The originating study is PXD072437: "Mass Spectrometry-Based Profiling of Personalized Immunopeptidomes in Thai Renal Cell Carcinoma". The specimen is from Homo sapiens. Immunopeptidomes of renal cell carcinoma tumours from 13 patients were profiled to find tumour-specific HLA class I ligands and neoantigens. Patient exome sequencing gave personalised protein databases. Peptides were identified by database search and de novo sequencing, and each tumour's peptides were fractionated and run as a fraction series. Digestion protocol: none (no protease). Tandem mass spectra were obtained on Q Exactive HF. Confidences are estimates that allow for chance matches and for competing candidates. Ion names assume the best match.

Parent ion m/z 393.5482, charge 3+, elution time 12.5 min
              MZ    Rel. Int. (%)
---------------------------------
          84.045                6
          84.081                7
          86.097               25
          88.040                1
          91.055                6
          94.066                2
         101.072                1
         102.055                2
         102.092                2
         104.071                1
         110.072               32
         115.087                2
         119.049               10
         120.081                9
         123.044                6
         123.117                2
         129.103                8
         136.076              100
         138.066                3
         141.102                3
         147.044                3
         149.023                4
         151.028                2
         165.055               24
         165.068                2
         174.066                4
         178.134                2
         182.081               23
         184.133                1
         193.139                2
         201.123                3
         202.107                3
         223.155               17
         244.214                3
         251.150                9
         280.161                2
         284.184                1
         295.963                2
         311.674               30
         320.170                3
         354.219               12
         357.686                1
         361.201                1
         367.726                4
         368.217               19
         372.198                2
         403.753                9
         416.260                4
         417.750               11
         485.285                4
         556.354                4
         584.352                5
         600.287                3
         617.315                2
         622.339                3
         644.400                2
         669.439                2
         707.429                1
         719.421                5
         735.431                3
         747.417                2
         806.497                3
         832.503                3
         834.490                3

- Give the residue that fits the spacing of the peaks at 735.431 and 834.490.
  The match is valine (V): gap 99.059, residue mass 99.068.

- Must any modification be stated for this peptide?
  None to report.

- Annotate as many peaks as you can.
  m/z 182.081: y1 +Y
m/z 251.150: b2 +HI
m/z 622.339: b5 +QSR
m/z 311.674: b5(2+)
m/z 735.431: b6 +I
m/z 368.217: b6(2+)
m/z 834.490: b7 +V
m/z 417.750: b7(2+)
m/z 361.201: b3-H2O
m/z 223.155: a2
m/z 707.429: a6
m/z 806.497: a7
m/z 372.198: internal-QSR
m/z 485.285: internal-IQSR
m/z 84.045: imm(Q-NH3)
m/z 86.097: imm(L/I)
m/z 101.072: imm(Q)
m/z 110.072: imm(H)
m/z 136.076: imm(Y)

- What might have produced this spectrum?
  HIQSRIVYY, fairly confident

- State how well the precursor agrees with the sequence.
  By calculation the m/z is 393.5487, which means an error of -1.4 ppm.

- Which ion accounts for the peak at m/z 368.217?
  m/z 368.217 is labelled b6(2+), which refers to the first 6 residues (HIQSRI), charge 2+.